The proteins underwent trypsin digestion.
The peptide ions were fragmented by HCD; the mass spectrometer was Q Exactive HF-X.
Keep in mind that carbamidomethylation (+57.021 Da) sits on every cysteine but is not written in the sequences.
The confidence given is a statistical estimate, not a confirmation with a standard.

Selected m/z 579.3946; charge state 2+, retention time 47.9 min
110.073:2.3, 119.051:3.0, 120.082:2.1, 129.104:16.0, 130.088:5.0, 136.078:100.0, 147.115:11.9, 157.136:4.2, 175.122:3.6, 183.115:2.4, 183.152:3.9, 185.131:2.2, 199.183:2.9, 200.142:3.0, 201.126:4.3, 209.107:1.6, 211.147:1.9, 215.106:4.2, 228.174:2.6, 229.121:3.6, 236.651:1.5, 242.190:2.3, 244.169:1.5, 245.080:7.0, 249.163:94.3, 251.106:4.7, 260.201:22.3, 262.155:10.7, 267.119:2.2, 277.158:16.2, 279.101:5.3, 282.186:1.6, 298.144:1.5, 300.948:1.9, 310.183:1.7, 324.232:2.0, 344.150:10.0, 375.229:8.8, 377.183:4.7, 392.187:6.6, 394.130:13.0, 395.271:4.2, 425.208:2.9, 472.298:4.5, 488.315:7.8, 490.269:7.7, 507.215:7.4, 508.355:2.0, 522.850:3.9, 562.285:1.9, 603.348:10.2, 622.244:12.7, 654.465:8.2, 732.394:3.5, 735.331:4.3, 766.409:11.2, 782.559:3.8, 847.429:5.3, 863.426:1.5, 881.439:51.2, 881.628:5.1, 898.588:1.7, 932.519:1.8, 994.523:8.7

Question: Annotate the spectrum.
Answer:
| m/z | ion |
|---|---|
| 147.115 | y1 |
| 260.201 | y2 |
| 654.465 | y6 |
| 782.559 | y7 |
| 881.628 | y8 |
| 522.850 | y9^2 |
| 277.158 | b2 |
| 898.588 | b8 |
| 129.104 | y1-H2O |
| 130.088 | y1-NH3 |
| 242.190 | y2-H2O |
| 249.163 | a2 |
| 157.136 | internal LA-CO |
| 183.152 | internal PI-CO |
| 185.131 | internal LA |
| 211.147 | internal PI |
| 228.174 | internal VK |
| 324.232 | internal PIL |
| 395.271 | internal PILA |
| 508.355 | internal PILAL |
| 136.078 | imm Y |

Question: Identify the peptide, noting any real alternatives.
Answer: IYVKPILALK
P(correct): 0.99

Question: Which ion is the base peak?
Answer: The ion imm Y accounts for m/z 136.078: the immonium ion of tyrosine.

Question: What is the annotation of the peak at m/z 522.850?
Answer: At m/z 522.850: y9^2, corresponding to the last 9 residues (YVKPILALK), charge 2+.

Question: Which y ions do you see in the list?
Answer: y1, y2, y6, y7, y8 and y9.

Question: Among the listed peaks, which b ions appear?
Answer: b2 and b8.